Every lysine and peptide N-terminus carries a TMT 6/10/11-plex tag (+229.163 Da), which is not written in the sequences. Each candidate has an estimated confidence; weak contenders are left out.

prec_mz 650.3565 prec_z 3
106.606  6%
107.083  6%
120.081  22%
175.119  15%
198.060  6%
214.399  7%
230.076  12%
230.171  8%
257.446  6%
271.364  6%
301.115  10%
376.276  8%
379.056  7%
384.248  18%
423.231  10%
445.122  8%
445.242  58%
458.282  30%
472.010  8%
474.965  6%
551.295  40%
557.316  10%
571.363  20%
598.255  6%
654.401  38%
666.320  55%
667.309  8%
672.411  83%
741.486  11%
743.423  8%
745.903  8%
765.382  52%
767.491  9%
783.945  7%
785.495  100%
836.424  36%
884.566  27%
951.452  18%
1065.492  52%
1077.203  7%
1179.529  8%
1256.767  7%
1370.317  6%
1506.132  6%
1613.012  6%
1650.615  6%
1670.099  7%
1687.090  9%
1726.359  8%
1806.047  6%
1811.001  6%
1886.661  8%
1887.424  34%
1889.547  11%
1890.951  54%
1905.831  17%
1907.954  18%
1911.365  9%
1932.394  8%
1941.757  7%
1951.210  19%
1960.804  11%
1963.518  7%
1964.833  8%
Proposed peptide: LDLTLVNDAVDQTFR
Confidence in the match: 90%
Modified residues: only the fixed ones
Chemical formula: C83[13C]4H142N21[15N]O28
Intensity explained: 56%
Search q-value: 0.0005
Precursor neutral mass: 1948.048 Da
Order not fixed by the main ion series: L1-D2, T13-F14
Peak assignments:
F immonium	120.08
y1	175.12
int. ND	230.08
tag ion	230.17
int. NDA	301.12
y3	423.23
b2	458.28
y4	551.30
b3	571.36
b4-H2O	654.40
y5	666.32
b4	672.41
y6	765.38
b5-H2O	767.49
b5	785.50
y7	836.42
b6	884.57
y8	951.45
y9	1065.49

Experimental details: Proteins were subjected to digestion with trypsin. MS/MS fragmentation: HCD.